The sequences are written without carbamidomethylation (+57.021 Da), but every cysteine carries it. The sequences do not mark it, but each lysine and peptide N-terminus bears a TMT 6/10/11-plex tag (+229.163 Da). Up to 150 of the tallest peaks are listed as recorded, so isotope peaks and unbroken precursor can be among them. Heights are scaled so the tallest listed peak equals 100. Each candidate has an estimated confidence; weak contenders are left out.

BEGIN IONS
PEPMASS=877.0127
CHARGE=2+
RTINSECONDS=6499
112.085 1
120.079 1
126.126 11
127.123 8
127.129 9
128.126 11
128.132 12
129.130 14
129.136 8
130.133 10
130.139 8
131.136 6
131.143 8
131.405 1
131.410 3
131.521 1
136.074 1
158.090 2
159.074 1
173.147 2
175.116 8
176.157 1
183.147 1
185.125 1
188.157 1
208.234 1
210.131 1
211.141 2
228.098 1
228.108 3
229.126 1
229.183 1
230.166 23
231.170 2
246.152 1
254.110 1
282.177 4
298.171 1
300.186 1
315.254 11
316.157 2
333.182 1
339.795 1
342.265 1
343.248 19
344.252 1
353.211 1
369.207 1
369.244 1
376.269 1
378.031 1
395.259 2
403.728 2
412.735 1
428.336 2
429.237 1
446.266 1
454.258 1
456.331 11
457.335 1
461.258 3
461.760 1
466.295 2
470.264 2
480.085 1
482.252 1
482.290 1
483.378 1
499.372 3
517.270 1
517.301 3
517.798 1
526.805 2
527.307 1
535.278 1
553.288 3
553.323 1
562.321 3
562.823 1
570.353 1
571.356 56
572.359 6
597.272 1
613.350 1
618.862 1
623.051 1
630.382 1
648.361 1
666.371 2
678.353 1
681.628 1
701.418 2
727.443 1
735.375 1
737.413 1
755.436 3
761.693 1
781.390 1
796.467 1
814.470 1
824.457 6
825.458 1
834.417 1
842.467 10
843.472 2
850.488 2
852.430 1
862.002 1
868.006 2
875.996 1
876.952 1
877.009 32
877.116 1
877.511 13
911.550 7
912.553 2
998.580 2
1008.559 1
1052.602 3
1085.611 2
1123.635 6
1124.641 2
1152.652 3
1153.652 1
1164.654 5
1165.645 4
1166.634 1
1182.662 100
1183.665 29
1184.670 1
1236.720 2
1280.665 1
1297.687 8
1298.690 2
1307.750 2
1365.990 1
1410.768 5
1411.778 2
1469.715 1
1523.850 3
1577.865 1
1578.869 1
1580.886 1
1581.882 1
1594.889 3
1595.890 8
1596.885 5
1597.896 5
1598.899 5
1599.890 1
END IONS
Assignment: LLDPSSPLALALSAR
Confidence in the match: 99%
Molecular formula: C76[13C]4H138N19[15N]O23
Mass error: -13.7 ppm
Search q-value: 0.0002
Protein match: SH3 and multiple ankyrin repeat domains protein 2 (Shank2, Q80Z38)
Protein positions: 834-848
Protein's organism: Mus musculus
Residues whose order the peaks leave open: P7-L8
Assigned peaks: 175.116 y1 | 246.152 y2 | 333.182 y3 | 446.266 y4 | 517.301 y5 | 630.382 y6 | 701.418 y7 | 911.550 y9 | 998.580 y10 | 1085.611 y11 | 1182.662 y12 | 1297.687 y13 | 1410.768 y14 | 343.248 b1 | 456.331 b2 | 571.356 b3 | 755.436 b5 | 842.467 b6 | 1052.602 b8 | 1123.635 b9 | 1236.720 b10 | 1307.750 b11 | 158.090 y1-NH3 | 229.126 y2-NH3 | 316.157 y3-NH3 | 429.237 y4-NH3 | 613.350 y6-NH3 | 1164.654 y12-H2O | 1280.665 y13-NH3 | 824.457 b6-H2O | 315.254 a1 | 428.336 a2 | 727.443 a5 | 814.470 a6 | 868.006 p-H2O²⁺ | 877.009 p²⁺ | 159.074 SA internal | 183.147 PL-CO internal | 185.125 LA internal | 211.141 PL internal | 282.177 PLA internal | 298.171 SPL internal | 369.207 SPLA internal | 369.244 LALA internal | 395.259 PLAL internal | 466.295 PLALA internal | 482.252 PSSPL internal | 553.288 PSSPLA internal | 112.085 immonium R-NH3 | 230.166 intact tag | 126.126 tag reporter | 127.123 tag reporter | 127.129 tag reporter | 128.126 tag reporter | 128.132 tag reporter | 129.130 tag reporter | 129.136 tag reporter | 130.133 tag reporter | 130.139 tag reporter | 131.136 tag reporter | 131.143 tag reporter | 231.170 intact tag M+1 | 344.252 b1 M+1 | 457.335 b2 M+1 | 572.359 b3 M+1 | 825.458 b6-H2O M+1 | 843.472 b6 M+1 | 877.511 p²⁺ M+1 | 912.553 y9 M+1 | 1124.641 b9 M+1 | 1183.665 y12 M+1 | 1184.670 y12 M+2 | 1298.690 y13 M+1 | 1411.778 y14 M+1

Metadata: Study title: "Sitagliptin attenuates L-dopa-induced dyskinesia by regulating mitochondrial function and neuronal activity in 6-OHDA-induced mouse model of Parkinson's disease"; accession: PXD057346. In terms of species, the sample is from Mus musculus. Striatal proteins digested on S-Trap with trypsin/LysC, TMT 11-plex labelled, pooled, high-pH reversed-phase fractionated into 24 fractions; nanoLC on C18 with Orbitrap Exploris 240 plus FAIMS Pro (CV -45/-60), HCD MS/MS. Sample details: run type: fraction series; material: striatum; mixed conditions: vehicle + L-dopa and sitagliptin + L-dopa; fraction: fraction 03. The enzyme used for digestion was trypsin. Instrument: Orbitrap Exploris 240 (fragmentation by HCD).